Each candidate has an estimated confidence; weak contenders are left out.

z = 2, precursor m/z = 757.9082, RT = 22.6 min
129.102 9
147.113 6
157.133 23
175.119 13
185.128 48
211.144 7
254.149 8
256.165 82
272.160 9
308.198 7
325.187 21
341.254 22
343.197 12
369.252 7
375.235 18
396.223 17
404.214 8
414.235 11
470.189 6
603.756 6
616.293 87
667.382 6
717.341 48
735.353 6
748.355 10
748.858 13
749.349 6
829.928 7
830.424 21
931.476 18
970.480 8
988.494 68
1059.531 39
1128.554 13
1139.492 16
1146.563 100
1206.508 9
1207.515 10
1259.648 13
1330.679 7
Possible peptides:
1. LAAISAGTITPDQEK	99%
Modifications: none
Precursor mass error: +2.0 ppm
Matched intensity: 79%
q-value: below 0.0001
Source protein: Tetratricopeptide TPR_2 repeat protein (Amuc_1943, B2UNP0)
Order not fixed by the main ion series: L1-A2, P11-D12, Q13-E14
Peak annotations:
129.102 9 y1-18
147.113 6 y1
157.133 23 a2
175.119 13 none
185.128 48 b2
211.144 7 none
254.149 8 internal AIS-18
256.165 82 b3
272.160 9 internal AIS
308.198 7 none
325.187 21 none
341.254 22 a4
343.197 12 internal AAIS
369.252 7 b4
375.235 18 none
396.223 17 none
404.214 8 y3
414.235 11 none
470.189 6 internal PDQE
603.756 6 none
616.293 87 y5
667.382 6 b8-18
717.341 48 y6
735.353 6 none
748.355 10 none
748.858 13 none
749.349 6 none
829.928 7 none
830.424 21 y7
931.476 18 y8
970.480 8 y9-18
988.494 68 y9
1059.531 39 y10
1128.554 13 y11-18
1139.492 16 none
1146.563 100 y11
1206.508 9 none
1207.515 10 none
1259.648 13 y12
1330.679 7 y13

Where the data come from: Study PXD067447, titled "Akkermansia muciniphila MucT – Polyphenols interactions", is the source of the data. Species sampled: Akkermansia muciniphila ATCC BAA-835. Recorded for this sample: strain: MucT (ATCC BAA-835); material: cells; medium: basal medium; treatment: vehicle control; time: 12 h. The protein sample was treated with trypsin for digestion. Run on Orbitrap Exploris 480, fragmented with HCD.